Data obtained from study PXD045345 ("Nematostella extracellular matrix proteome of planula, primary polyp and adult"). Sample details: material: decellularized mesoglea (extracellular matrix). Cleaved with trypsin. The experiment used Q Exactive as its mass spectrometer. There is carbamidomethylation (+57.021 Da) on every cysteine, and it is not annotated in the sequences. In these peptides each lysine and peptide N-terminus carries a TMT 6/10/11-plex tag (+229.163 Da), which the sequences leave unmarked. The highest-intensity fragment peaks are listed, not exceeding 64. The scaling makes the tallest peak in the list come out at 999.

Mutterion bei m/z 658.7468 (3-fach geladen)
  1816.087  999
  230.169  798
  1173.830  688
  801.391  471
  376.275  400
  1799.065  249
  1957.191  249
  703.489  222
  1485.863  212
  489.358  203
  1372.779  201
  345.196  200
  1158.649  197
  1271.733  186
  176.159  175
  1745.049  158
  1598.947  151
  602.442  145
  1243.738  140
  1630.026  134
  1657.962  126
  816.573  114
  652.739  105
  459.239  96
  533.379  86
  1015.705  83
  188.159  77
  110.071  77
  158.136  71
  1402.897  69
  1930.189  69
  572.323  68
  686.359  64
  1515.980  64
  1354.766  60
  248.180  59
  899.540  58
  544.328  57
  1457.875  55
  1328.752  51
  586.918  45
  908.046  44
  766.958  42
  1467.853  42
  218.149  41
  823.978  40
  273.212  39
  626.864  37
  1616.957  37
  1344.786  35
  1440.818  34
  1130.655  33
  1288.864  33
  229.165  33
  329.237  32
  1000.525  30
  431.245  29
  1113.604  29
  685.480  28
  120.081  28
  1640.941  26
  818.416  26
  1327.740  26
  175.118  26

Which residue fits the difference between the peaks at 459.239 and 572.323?
Gap of 113.084 observed, consistent with residue mass 113.084 for leucine or isoleucine (L/I).

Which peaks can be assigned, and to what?
- 376.275: y1
- 489.358: y2
- 602.442: y3
- 703.489: y4
- 816.573: y5
- 1173.830: y6
- 1288.864: y7
- 1402.897: y8
- 1515.980: y9
- 1630.026: y10
- 345.196: b1
- 459.239: b2
- 572.323: b3
- 686.359: b4
- 801.391: b5
- 1158.649: b6
- 1271.733: b7
- 1372.779: b8
- 1485.863: b9
- 1598.947: b10
- 685.480: y4-H2O
- 1354.766: b8-H2O
- 1467.853: b9-H2O
- 431.245: a2
- 544.328: a3
- 1130.655: a6
- 1243.738: a7
- 1344.786: a8
- 1457.875: a9
- 652.739: precursor-H2O+++
- 230.169: tag ion

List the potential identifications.
DNLNDKLTLIK
Estimated probability: 99%

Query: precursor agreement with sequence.
The expected m/z is 658.7449, making the error +2.8 ppm.

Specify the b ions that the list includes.
b1, b2, b3, b4, b5, b6, b7, b8, b9 and b10.

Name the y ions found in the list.
y1, y2, y3, y4, y5, y6, y7, y8, y9 and y10.